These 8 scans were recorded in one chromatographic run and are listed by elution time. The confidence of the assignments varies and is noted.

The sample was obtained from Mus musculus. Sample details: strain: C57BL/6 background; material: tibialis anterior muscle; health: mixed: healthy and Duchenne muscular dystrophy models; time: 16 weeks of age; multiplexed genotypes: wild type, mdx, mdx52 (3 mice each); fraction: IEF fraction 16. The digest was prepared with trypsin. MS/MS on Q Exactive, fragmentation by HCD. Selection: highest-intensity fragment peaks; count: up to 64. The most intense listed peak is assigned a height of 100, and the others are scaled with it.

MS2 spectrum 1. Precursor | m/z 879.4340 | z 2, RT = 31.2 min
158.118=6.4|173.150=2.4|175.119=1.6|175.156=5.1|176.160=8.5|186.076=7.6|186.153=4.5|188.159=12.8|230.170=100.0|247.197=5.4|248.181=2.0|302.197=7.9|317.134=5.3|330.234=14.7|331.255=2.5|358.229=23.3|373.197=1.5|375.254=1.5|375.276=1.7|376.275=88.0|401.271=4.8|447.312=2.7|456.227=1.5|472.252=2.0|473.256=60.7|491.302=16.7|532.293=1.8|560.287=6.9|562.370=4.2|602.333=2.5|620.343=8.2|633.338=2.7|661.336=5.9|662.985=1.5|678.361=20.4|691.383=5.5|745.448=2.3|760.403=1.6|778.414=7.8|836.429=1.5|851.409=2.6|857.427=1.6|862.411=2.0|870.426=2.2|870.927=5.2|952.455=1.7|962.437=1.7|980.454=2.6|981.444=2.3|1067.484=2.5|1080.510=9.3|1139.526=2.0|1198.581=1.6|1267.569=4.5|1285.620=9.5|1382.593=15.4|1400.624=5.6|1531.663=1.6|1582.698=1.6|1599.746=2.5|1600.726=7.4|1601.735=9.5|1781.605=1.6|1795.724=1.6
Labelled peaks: y1+ +K(+229.16) at 376.28 | y2+ +D at 491.30 | y3+ +E at 620.34 | y4+ +A at 691.38 | y5+ +S at 778.41 | y8+ +TW(+31.99)T at 1198.58 | y9+ +S at 1285.62 | b1+ +(+229.16)-Q at 358.23 | b2+ +D at 473.26 | b3+ +S at 560.29 | b4+ +T at 661.34 | b6+ +W(+31.99)T at 980.45 | b7+ +S at 1067.48 | b9+ +AE at 1267.57 | b10+ +D at 1382.59 | y3-H2O+ at 602.33 | y5-H2O+ at 760.40 | y7-NH3+ at 1080.51 | b2-NH3+ at 456.23 | b6-H2O+ at 962.44 | a1+ at 330.23 | a3+ at 532.29 | a4+ at 633.34 | a6+ at 952.46 | prec-H2O++ at 870.43 | prec-NH3++ at 870.93 | intact tag at 230.17
Leading candidate: (+229.16)-QDSTW(+31.99)TSAEDK(+229.16)
Estimated probability: 90%
Alternative assignments: n/a
Modifications: a TMT 6/10/11-plex tag on the N-terminus, dioxidation on W5 and a TMT 6/10/11-plex tag on K11 | Calculated monoisotopic mass: 1756.8521 Da | Organism: Mus musculus

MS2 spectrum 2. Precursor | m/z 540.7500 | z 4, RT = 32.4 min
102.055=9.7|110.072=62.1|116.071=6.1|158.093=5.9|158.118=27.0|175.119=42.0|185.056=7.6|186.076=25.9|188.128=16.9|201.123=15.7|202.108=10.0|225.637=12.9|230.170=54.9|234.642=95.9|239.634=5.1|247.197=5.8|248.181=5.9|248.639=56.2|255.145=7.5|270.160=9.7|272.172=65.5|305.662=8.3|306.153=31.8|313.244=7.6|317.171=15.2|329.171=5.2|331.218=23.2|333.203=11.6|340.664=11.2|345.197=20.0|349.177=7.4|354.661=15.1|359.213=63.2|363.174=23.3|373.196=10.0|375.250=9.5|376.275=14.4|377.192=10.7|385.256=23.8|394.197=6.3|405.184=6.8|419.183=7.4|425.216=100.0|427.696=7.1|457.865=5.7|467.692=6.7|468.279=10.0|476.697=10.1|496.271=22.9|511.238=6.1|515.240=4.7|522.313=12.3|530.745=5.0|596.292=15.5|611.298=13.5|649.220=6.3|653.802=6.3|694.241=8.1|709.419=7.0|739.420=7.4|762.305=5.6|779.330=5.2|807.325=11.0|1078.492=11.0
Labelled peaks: y1+ +R at 175.12 | y2+ +P at 272.17 | y3+ +L at 385.26 | y4+ +H at 522.31 | y9++ at 511.24 | y10+ +G at 1078.49 | y11++ +L at 596.29 | y12++ +D at 653.80 | b1+ +(+229.16)-E at 359.21 | b2+ +H at 496.27 | b2++ at 248.64 | b3+ +D at 611.30 | b3++ at 306.15 | b4++ +N at 363.17 | b5++ +E at 427.70 | y1-NH3+ at 158.09 | y2-NH3+ at 255.15 | y10-H2O++ at 530.75 | b2-H2O++ at 239.63 | b4-NH3++ at 354.66 | b5-NH3++ at 419.18 | b6-NH3++ at 476.70 | a1+ at 331.22 | a2+ at 468.28 | E immonium at 102.06 | H immonium at 110.07 | intact tag at 230.17
Leading candidate: (+229.16)-EHDNEDLGDSAEN(-17.03)HLPR
Estimated probability: 70%
Alternative assignments: n/a

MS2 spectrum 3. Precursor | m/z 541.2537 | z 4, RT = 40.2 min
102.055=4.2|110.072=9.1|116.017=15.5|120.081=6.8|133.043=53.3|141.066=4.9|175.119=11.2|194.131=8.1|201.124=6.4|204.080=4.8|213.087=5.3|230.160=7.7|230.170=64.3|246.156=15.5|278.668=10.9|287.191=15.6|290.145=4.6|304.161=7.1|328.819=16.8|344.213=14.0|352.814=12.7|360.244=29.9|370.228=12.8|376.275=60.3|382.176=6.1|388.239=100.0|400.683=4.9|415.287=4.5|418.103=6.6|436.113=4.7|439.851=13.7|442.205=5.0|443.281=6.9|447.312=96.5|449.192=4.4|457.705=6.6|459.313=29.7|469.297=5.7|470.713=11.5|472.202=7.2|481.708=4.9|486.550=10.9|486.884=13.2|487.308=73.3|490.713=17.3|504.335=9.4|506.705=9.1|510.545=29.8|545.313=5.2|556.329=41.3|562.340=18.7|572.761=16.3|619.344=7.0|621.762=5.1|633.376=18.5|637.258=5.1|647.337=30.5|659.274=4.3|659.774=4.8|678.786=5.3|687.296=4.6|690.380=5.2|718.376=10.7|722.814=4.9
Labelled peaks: none made
Leading candidate: no reliable match

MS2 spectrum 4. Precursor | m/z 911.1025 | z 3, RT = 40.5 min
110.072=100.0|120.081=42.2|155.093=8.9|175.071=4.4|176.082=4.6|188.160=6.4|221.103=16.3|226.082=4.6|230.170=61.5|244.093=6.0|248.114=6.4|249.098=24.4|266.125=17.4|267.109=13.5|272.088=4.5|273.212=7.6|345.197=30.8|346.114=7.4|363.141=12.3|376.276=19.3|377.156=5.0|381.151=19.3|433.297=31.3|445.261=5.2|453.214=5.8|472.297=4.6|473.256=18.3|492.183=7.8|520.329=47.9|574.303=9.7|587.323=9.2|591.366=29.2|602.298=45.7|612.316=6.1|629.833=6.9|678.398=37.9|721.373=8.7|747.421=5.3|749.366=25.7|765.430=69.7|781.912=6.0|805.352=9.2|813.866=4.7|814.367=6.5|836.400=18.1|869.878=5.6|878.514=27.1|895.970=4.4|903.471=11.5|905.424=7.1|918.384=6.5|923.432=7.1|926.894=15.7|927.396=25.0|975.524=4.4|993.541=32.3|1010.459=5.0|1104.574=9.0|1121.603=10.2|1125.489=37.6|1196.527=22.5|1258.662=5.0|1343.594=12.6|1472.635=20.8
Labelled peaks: y1+ +K(+229.16) at 376.28 | y2+ +G at 433.30 | y3+ +S at 520.33 | y4+ +A at 591.37 | y5+ +S at 678.40 | y6+ +S at 765.43 | y7+ +I at 878.51 | y8+ +D at 993.54 | y9+ +Q at 1121.60 | y10+ +H at 1258.66 | y10++ at 629.83 | b1+ +(+229.16)-D at 345.20 | b2+ +Q at 473.26 | b3+ +E at 602.30 | b4+ +F at 749.37 | b5+ +S at 836.40 | b6+ +S at 923.43 | b7+ +S at 1010.46 | b8+ +D at 1125.49 | b9+ +A at 1196.53 | b10+ +F at 1343.59 | b11+ +E at 1472.64 | b12++ +H at 805.35 | b14++ +QD at 926.89 | y6-H2O+ at 747.42 | y8-H2O+ at 975.52 | y9-NH3+ at 1104.57 | b6-H2O+ at 905.42 | b14-NH3++ at 918.38 | a2+ at 445.26 | a3+ at 574.30 | a4+ at 721.37 | internal SS at 175.07 | internal QD at 244.09 | internal EH-H2O at 249.10 | internal HQ at 266.13 | internal EH at 267.11 | internal HQD at 381.15 | H immonium at 110.07 | F immonium at 120.08 | intact tag at 230.17 | b14++ isotope at 927.40
Leading candidate: (+229.16)-DQEFSSSDAFEHQDISSASGK(+229.16) at M+1
Estimated probability: 99%
Alternative assignments: n/a
Modifications: a TMT 6/10/11-plex tag on the N-terminus and a TMT 6/10/11-plex tag on K21 | Calculated monoisotopic mass: 2729.2822 Da | Organism: Mus musculus

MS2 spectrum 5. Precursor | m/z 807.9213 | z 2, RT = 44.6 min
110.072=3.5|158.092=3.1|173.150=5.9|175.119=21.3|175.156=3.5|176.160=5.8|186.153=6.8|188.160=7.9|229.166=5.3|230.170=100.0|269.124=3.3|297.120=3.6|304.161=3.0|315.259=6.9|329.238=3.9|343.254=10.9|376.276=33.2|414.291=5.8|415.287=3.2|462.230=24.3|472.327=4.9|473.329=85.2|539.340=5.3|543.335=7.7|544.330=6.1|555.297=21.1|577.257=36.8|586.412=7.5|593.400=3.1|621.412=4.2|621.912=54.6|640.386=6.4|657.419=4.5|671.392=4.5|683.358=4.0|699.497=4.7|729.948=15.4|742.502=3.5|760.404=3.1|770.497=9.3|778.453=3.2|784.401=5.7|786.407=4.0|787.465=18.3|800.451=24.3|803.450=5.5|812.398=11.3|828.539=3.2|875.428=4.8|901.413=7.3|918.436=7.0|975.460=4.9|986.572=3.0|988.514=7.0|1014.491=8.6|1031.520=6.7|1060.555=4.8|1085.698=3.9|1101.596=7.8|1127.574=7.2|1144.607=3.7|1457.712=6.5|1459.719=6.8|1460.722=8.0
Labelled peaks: y1+ +K(+229.16) at 376.28 | y2+ +Y at 539.34 | y3+ +T at 640.39 | y4+ +Y at 803.45 | y7+ +AGE at 1060.56 | b1+ +(+229.16)-L at 343.25 | b3+ +D(-18.01)D at 555.30 | b5+ +AG at 683.36 | b6+ +E at 812.40 | b7+ +Y at 975.46 | a1+ at 315.26 | a6+ at 784.40 | intact tag at 230.17
Leading candidate: (+229.16)-LD(-18.01)DAGEYTYK(+229.16)
Estimated probability: 45%
Alternative assignments: (+229.16)-LDD(-18.01)AGEYTYK(+229.16) (confidence 45%)
Organism: Mus musculus

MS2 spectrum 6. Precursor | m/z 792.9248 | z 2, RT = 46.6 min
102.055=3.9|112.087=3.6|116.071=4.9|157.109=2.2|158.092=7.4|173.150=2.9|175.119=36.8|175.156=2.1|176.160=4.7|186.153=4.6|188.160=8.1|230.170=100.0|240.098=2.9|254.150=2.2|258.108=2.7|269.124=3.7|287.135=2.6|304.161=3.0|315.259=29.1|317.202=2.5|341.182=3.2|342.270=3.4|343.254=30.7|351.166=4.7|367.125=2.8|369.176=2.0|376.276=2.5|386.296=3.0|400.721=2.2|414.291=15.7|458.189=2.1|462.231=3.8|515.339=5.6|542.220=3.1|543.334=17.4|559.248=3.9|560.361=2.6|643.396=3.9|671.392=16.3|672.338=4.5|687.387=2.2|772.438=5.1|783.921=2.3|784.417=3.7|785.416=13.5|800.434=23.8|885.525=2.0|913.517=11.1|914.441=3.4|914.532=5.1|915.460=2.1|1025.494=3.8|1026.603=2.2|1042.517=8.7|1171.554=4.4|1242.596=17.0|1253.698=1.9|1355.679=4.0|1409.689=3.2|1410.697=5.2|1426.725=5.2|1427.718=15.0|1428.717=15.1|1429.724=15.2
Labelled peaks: y1+ +R at 175.12 | y2+ +E at 304.16 | y4+ +AS at 462.23 | y5+ +D(-18.01) at 559.25 | y6+ +L at 672.34 | y7+ +L at 785.42 | y9+ +QE at 1042.52 | y10+ +E at 1171.55 | y11+ +A at 1242.60 | b1+ +(+229.16)-I at 343.25 | b2+ +A at 414.29 | b3+ +E at 543.33 | b4+ +Q at 671.39 | b5+ +E at 800.43 | b6+ +L at 913.52 | b7+ +L at 1026.60 | y1-H2O+ at 157.11 | y1-NH3+ at 158.09 | y2-NH3+ at 287.14 | y5-NH3+ at 542.22 | y9-NH3+ at 1025.49 | a1+ at 315.26 | a2+ at 386.30 | a3+ at 515.34 | a4+ at 643.40 | a5+ at 772.44 | a6+ at 885.53 | prec-H2O++ at 783.92 | prec-NH3++ at 784.42 | internal EQ-H2O at 240.10 | internal EQ at 258.11 | internal LD(-18.01)AS at 369.18 | internal AEQE at 458.19 | E immonium at 102.06 | R-NH3 immonium at 112.09 | intact tag at 230.17
Leading candidate: (+229.16)-IAEQELLD(-18.01)ASER
Estimated probability: 90%
Alternative assignments: n/a
Modifications: a TMT 6/10/11-plex tag on the N-terminus and dehydration on D8 | Calculated monoisotopic mass: 1583.8358 Da

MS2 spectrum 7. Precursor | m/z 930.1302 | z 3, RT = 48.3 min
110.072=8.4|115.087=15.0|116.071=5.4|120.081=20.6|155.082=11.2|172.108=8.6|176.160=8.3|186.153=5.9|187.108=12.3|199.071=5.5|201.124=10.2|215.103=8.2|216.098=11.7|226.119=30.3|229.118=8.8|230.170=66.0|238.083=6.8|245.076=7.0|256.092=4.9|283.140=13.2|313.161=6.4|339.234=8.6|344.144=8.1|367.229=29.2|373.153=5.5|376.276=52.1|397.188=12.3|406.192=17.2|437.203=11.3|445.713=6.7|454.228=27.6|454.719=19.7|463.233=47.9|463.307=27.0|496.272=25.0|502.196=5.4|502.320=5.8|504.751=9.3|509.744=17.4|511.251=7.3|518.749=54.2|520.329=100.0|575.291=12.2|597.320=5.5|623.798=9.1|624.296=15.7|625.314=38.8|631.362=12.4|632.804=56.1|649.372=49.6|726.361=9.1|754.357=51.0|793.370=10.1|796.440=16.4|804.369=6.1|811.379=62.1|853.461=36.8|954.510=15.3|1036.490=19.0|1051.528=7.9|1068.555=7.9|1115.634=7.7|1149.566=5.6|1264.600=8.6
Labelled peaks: y1+ +K(+229.16) at 376.28 | y2+ +S at 463.31 | y3+ +G at 520.33 | y4+ +E at 649.37 | y5+ +F at 796.44 | y6+ +G at 853.46 | y7+ +T at 954.51 | y8+ +N at 1068.56 | b1+ +(+229.16)-H at 367.23 | b2+ +E at 496.27 | b3+ +E at 625.31 | b3++ at 313.16 | b4+ +E at 754.36 | b5+ +G at 811.38 | b5++ at 406.19 | b6++ +P at 454.72 | b7+ +Q at 1036.49 | b7++ at 518.75 | b8+ +L at 1149.57 | b8++ at 575.29 | b9+ +D at 1264.60 | b9++ at 632.80 | b12++ +VED at 804.37 | y3-H2O+ at 502.32 | y4-H2O+ at 631.36 | y8-NH3+ at 1051.53 | b5-H2O+ at 793.37 | b5-H2O++ at 397.19 | b6-H2O++ at 445.71 | b7-H2O++ at 509.74 | b9-H2O++ at 623.80 | b9-NH3++ at 624.30 | a1+ at 339.23 | a3+ at 597.32 | a4+ at 726.36 | internal GP at 155.08 | internal DV-CO at 187.11 | internal LD-CO at 201.12 | internal DV at 215.10 | internal NT at 216.10 | internal PQ at 226.12 | internal LD at 229.12 | internal ED at 245.08 | internal GPQ at 283.14 | internal DVE at 344.14 | internal PQLD at 454.23 | H immonium at 110.07 | F immonium at 120.08 | intact tag at 230.17
Leading candidate: (+229.16)-HEEEGPQLDVEDLNTGFEGSK(+229.16)
Estimated probability: 99%
Alternative assignments: n/a
Modifications: a TMT 6/10/11-plex tag on the N-terminus and a TMT 6/10/11-plex tag on K21 | Calculated monoisotopic mass: 2787.3605 Da | Organism: Mus musculus | Cleavage: one end was not made by the enzyme

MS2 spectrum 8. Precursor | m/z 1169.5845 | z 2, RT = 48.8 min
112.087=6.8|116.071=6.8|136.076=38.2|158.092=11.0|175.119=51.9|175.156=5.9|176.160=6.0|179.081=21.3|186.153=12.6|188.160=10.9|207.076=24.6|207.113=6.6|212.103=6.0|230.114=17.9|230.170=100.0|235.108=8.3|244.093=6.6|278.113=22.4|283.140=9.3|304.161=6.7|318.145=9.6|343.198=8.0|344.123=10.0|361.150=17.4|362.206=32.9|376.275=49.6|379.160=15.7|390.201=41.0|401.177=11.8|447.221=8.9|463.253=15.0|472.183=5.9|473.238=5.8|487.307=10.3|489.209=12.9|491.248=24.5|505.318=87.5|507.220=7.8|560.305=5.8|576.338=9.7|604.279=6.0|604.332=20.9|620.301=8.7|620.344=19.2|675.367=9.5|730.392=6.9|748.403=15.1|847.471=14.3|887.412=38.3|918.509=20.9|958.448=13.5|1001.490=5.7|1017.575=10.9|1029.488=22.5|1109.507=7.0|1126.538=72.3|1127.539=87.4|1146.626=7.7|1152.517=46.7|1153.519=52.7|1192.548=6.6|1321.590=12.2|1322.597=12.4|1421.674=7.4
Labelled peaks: y1+ +K(+229.16) at 376.28 | y2+ +E at 505.32 | y3+ +D at 620.34 | y4+ +Q at 748.40 | y5+ +V at 847.47 | y6+ +A at 918.51 | y7+ +V at 1017.58 | y8+ +E at 1146.63 | b1+ +(+229.16)-C(+57.02) at 390.20 | b2+ +T at 491.25 | b3+ +L at 604.33 | b4+ +A at 675.37 | b6+ +D(-18.01)D at 887.41 | b7+ +A at 958.45 | b8+ +A at 1029.49 | b9+ +Y at 1192.55 | b10+ +E at 1321.59 | y2-H2O+ at 487.31 | y4-H2O+ at 730.39 | b2-H2O+ at 473.24 | a1+ at 362.21 | a2+ at 463.25 | a3+ at 576.34 | a8+ at 1001.49 | internal AY-CO at 207.11 | internal AY at 235.11 | internal QD at 244.09 | Y immonium at 136.08 | intact tag at 230.17 | b10+ isotope at 1322.60
Leading candidate: (+229.16)-C(+57.02)TLAD(-18.01)DAAYEVAVQDEK(+229.16)
Estimated probability: 45%
Alternative assignments: (+229.16)-C(+57.02)TLADD(-18.01)AAYEVAVQDEK(+229.16) (confidence 45%)
Organism: Mus musculus